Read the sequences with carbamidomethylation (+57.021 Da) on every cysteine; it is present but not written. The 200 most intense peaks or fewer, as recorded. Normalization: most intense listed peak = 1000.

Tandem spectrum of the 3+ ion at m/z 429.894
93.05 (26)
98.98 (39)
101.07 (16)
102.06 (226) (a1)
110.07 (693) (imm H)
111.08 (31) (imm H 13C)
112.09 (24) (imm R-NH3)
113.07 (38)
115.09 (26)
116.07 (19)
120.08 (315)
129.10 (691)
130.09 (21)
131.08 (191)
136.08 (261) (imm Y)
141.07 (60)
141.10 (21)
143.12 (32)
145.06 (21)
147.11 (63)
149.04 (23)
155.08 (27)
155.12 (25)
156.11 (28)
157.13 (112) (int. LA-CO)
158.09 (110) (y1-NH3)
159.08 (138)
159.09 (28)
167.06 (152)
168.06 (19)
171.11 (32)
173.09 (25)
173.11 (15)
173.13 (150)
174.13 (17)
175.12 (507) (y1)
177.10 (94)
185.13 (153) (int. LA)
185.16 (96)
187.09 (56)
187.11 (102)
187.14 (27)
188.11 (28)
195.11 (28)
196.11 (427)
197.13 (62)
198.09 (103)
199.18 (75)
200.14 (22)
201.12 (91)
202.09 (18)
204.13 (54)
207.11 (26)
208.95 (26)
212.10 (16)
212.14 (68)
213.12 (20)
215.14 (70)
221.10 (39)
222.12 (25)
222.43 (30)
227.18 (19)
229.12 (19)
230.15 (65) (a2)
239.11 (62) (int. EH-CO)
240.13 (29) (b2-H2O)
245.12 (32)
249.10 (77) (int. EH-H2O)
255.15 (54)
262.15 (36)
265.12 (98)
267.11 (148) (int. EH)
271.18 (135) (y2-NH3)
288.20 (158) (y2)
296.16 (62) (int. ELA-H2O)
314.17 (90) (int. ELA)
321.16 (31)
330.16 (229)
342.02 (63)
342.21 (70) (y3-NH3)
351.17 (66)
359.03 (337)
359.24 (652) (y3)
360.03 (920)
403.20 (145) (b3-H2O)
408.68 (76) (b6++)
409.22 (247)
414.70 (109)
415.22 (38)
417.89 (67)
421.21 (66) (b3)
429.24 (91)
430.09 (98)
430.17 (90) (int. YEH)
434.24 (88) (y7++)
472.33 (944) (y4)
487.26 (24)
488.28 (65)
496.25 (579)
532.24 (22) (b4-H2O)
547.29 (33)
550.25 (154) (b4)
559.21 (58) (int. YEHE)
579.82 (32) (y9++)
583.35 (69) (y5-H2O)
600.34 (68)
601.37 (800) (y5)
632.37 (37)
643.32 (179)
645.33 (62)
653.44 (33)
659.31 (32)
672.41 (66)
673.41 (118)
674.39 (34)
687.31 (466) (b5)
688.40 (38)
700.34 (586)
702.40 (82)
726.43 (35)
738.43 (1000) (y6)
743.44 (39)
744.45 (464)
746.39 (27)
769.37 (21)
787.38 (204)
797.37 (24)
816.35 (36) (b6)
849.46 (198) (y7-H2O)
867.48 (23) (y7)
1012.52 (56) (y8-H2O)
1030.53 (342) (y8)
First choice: [Formyl]-TKYEHELALR (prob. 0.85)
Modified residues: formylation on the N-terminus; Calculated monoisotopic mass: 1286.6619 Da; Explained intensity: 47%; Species: Homo sapiens; Order not shown by the fragments: none

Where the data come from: The sample was sourced from Sordaria macrospora. Sample details: material: mycelium; medium: biomalt maize medium (BMM), liquid; time: 3 days growth; extract: anti-TagRFP-T pulldown, in-gel tryptic digest. The enzyme used for digestion was trypsin. Mass spectrometer used: Q Exactive HF. The peak lists were processed by MaxQuant, which moves fragments of known charge to their 1+ m/z.